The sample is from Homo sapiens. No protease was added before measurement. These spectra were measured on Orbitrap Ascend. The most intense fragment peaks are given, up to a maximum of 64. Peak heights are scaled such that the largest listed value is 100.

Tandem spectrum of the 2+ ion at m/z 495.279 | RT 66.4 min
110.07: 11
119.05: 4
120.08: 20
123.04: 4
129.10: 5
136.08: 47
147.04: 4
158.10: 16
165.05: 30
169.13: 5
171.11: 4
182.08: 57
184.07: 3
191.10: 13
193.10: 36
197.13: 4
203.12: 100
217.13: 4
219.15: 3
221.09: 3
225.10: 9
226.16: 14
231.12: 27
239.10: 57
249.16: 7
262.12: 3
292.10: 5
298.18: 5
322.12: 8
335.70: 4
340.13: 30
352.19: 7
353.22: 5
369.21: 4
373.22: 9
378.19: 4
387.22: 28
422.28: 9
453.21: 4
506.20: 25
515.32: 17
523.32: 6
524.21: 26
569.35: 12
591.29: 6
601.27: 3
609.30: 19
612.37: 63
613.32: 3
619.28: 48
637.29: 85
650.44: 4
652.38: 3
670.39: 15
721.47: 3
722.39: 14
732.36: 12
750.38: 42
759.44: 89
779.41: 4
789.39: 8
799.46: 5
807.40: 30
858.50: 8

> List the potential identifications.
MVFPKPVTA (prob. 0.99)

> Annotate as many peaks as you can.
120.08	imm. F
191.10	y2
203.12	a2
231.12	b2
249.16	y5-H2O 2+
298.18	y6-NH3 2+
369.21	y4-H2O
373.22	int FPK
378.19	b3
387.22	y4
422.28	int PKPV
515.32	y5
523.32	int PKPVT
612.37	y6
759.44	y7
799.46	b7
858.50	y8
Probable second peptide in the scan: HSDPSILGY (2+), giving y1 182.08, b2 225.10, y2 239.10, b3 340.13, y3 352.19, b5 524.21, b6 637.29, b7 750.38, b8 807.40